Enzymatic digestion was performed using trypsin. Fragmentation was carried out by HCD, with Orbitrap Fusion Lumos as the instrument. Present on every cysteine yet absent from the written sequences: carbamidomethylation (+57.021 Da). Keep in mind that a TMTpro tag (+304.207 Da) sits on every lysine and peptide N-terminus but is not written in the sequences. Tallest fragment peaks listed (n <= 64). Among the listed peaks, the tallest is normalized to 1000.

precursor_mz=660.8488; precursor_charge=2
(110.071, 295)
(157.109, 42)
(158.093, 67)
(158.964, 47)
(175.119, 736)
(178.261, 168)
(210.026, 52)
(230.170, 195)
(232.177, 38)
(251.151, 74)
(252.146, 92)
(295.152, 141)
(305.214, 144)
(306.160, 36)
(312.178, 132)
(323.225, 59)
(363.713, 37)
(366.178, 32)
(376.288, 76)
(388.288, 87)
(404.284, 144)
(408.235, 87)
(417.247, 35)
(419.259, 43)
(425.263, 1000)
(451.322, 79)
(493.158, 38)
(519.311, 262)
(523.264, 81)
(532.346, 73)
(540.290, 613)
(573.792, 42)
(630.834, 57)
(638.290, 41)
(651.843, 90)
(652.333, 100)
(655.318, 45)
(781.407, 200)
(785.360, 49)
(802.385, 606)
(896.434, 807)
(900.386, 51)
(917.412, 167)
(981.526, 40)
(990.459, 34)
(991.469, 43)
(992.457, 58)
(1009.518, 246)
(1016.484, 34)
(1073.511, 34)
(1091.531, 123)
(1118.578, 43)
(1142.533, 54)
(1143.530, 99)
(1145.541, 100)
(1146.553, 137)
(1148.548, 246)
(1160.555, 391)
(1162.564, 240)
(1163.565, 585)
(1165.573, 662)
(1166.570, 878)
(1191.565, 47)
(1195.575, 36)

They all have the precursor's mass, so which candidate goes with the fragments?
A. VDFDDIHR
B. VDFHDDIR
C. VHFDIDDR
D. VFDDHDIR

VDFDDIHR, listed as A. Matched b and y ion counts: 13 for A, 8 for B, 5 for C and 8 for D.

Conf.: 99%
Annotated peaks:
m/z 175.119: y1+
m/z 312.178: y2+
m/z 425.263: y3+
m/z 540.290: y4+
m/z 655.318: y5+
m/z 802.385: y6+
m/z 917.412: y7+
m/z 404.284: b1+
m/z 519.311: b2+
m/z 781.407: b4+
m/z 896.434: b5+
m/z 1009.518: b6+
m/z 573.792: b7++
m/z 157.109: y1-H2O+
m/z 158.093: y1-NH3+
m/z 295.152: y2-NH3+
m/z 408.235: y3-NH3+
m/z 523.264: y4-NH3+
m/z 638.290: y5-NH3+
m/z 785.360: y6-NH3+
m/z 900.386: y7-NH3+
m/z 376.288: a1+
m/z 981.526: a6+
m/z 651.843: precursor-H2O++
m/z 652.333: precursor-NH3++
m/z 251.151: internal IH
m/z 366.178: internal DIH
m/z 493.158: internal DFDD
m/z 110.071: imm H
m/z 305.214: cleaved tag